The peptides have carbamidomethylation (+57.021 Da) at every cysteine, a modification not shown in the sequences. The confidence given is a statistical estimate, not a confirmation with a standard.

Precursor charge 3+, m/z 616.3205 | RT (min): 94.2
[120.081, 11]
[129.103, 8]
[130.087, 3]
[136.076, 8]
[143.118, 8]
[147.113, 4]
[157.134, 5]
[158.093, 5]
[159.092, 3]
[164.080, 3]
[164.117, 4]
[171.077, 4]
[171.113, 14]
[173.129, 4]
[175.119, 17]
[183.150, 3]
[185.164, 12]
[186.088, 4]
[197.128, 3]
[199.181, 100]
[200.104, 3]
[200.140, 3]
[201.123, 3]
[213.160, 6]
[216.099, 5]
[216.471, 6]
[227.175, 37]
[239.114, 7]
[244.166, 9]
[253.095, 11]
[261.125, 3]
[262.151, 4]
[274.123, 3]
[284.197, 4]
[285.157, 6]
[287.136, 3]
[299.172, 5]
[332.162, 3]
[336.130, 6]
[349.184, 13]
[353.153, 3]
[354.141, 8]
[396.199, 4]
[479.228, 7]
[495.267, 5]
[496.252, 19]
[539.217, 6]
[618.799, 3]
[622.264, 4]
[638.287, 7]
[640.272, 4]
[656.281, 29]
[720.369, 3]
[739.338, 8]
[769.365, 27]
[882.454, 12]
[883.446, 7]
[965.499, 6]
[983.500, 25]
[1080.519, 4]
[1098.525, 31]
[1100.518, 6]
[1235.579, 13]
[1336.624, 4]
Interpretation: LLVANTHDTILCFSSR (prob. 0.99)
Mods: only the fixed ones
Molecular formula: C80H131N23O25S
Intensity explained: 76%
Bond coverage: 12 of 15
Protein match: DNA gyrase subunit A (gyrA, B4EZ29)
Location: 582-597
Peak labels: 120.08 = immonium F, 143.12 = internal VA-CO, 158.09 = y1-NH3, 171.11 = internal VA, 175.12 = y1, 185.16 = internal LV-CO, 186.09 = internal AN, 199.18 = a2, 213.16 = internal LV, 216.10 = internal NT, 227.18 = b2, 239.11 = internal TH, 253.10 = internal HD, 262.15 = y2, 274.12 = internal LC, 284.20 = internal LVA, 285.16 = internal VAN, 287.14 = internal ANT, 332.16 = y3-NH3, 336.13 = internal THD-H2O, 349.18 = y3, 354.14 = internal THD, 479.23 = y4-NH3, 496.25 = y4, 656.28 = y5, 769.37 = y6, 882.45 = y7, 965.50 = b9, 983.50 = y8, 1080.52 = y9-H2O, 1098.53 = y9, 1235.58 = y10, 1336.62 = y11

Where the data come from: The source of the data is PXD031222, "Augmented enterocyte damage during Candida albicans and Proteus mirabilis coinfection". The study's record names Candida albicans and Proteus mirabilis HI4320. Conditions of this sample: strain: HI4320; medium: KBM cell culture medium; treatment: none (unconditioned medium); time: 5 h. Digested with trypsin. For these measurements the instrument was Q Exactive HF.